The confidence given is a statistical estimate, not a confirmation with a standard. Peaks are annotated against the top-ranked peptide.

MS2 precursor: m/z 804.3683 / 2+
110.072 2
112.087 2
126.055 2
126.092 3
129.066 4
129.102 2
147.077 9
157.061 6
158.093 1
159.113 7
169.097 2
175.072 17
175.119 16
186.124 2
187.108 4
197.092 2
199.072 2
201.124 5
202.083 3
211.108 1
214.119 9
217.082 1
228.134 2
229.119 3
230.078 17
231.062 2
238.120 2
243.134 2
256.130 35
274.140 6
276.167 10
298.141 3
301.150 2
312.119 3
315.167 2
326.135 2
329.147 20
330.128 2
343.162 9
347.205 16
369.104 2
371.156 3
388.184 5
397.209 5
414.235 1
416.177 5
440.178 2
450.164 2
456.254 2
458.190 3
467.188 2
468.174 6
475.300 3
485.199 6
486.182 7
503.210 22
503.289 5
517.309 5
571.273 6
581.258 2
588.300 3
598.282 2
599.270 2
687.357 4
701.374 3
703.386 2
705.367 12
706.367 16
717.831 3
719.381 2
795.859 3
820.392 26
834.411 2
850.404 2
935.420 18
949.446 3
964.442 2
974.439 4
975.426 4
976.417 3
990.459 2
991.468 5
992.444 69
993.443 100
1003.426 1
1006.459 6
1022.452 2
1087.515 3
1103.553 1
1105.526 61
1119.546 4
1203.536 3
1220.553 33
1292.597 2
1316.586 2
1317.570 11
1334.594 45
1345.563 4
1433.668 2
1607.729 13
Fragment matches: 147.077 -> a2; 157.061 -> b2-18; 175.072 -> b2; 256.130 -> b3-18; 274.140 -> b3; 301.150 -> internal SVN; 371.156 -> b4-17; 388.184 -> b4; 485.199 -> b5-17; 795.859 -> prec-17(2+); 1203.536 -> y10-17; 1220.553 -> y10; 1316.586 -> y11-18; 1317.570 -> y11-17; 1334.594 -> y11; 1433.668 -> y12; 1607.729 -> prec
Potential peptides:
1) SSVNNQPSMKEESK[Carbamyl]: long shot
2) SSVNNQPSMK[Carbamyl]EESK: long shot
The doubt is over which residue is modified.
Precursor neutral mass: 1606.722 Da

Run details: The sample was prepared from Homo sapiens. Conditions of this sample: strain: HEK293T; material: cell lysate pulldown; extract: neutravidin affinity pulldown. Proteins were cut into peptides with trypsin. The measurements were made on Orbitrap Exploris 480. The peak lists were processed by MaxQuant, which moves fragments of known charge to their 1+ m/z.